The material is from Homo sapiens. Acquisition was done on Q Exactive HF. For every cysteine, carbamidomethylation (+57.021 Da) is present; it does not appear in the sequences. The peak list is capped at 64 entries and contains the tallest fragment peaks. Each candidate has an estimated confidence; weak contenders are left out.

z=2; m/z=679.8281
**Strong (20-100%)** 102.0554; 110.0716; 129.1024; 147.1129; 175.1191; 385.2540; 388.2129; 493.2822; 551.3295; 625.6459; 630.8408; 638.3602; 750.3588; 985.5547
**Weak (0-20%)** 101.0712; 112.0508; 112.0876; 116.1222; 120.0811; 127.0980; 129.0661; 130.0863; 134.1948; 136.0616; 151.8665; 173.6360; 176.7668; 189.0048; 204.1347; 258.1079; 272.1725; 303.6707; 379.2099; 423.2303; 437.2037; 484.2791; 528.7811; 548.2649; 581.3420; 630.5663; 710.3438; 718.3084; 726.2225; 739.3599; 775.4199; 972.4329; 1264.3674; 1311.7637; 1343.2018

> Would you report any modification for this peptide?
Yes. Modification list: phosphorylation on S9.

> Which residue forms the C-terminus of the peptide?
R (arginine).

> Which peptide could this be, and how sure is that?
SSTPLHSPS[Phospho]PIR (high)

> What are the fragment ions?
[(175.12, "y1"), (630.84, "prec-H3PO4(2+)"), (493.28, "y9-H3PO4(2+)"), (110.07, "imm H"), (551.33, "y5-H3PO4"), (385.25, "y3"), (388.21, "y7-H3PO4(2+)"), (638.36, "y6-H3PO4"), (985.55, "y9-H3PO4"), (775.42, "y7-H3PO4"), (437.20, "y7(2+)"), (710.34, "b7"), (112.09, "imm R-NH3"), (258.11, "b3-H2O"), (718.31, "y6-H2O")]